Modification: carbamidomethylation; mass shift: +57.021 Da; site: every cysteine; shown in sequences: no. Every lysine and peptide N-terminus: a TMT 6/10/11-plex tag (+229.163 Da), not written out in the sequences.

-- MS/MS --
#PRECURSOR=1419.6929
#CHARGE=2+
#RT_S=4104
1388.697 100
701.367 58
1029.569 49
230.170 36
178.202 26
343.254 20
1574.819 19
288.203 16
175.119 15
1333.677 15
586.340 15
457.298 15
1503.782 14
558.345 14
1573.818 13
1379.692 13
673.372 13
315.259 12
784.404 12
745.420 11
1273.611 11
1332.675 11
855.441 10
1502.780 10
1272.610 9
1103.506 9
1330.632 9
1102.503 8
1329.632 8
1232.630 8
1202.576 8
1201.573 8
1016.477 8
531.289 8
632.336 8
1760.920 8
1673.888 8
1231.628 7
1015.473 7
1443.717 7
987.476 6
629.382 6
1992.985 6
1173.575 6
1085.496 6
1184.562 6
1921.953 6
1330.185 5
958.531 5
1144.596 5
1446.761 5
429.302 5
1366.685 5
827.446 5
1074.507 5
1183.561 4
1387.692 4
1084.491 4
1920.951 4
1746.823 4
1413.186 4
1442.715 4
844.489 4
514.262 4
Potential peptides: {"LNEDM[+15.9949]ACSVAGITSDANVLTNELR": 0.99}
Modified residues: oxidation on M5
Elemental formula: C113[13C]4H197N32[15N]O44S2
Monoisotopic mass: 2837.3738 Da
Error: -0.9 ppm
Share of listed intensity explained: 70%
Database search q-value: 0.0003
Observed mass: 2837.371 Da
Order taken from the database: M5-V9, G11-I12, N21-E22
What each peak is:
175.119 → y1
288.203 → y2
531.289 → y4
632.336 → y5
745.420 → y6
844.489 → y7
958.531 → y8
1029.569 → y9
1144.596 → y10
1231.628 → y11
1332.675 → y12
1502.780 → y14
1573.818 → y15
343.254 → b1
457.298 → b2
586.340 → b3
701.367 → b4
514.262 → y4-NH3
987.476 → y19-NH3++
784.404 → b5-CH4SO
855.441 → b6-CH4SO
1015.473 → b7-CH4SO
1102.503 → b8-CH4SO
1201.573 → b9-CH4SO
1272.610 → b10-CH4SO
1329.632 → b11-CH4SO
1442.715 → b12-CH4SO
315.259 → a1
429.302 → a2
558.345 → a3
673.372 → a4
1387.692 → p-CH4SO++
230.170 → intact tag
1016.477 → b7-CH4SO 13C
1103.506 → b8-CH4SO 13C
1202.576 → b9-CH4SO 13C
1232.630 → y11 13C
1273.611 → b10-CH4SO 13C
1330.632 → b11-CH4SO 13C
1333.677 → y12 13C
1443.717 → b12-CH4SO 13C
1503.782 → y14 13C
1574.819 → y15 13C

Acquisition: The sample comes from Mus musculus. The sample: run type: fraction series; material: liver; genotype: Hlcs floxed; time: 24 h fasted; tmt mix: eGFP-injected control and iCre-injected Hlcs liver knockout; fraction: 16. Protease for the digest: trypsin. Acquisition: HCD on Orbitrap Fusion Lumos.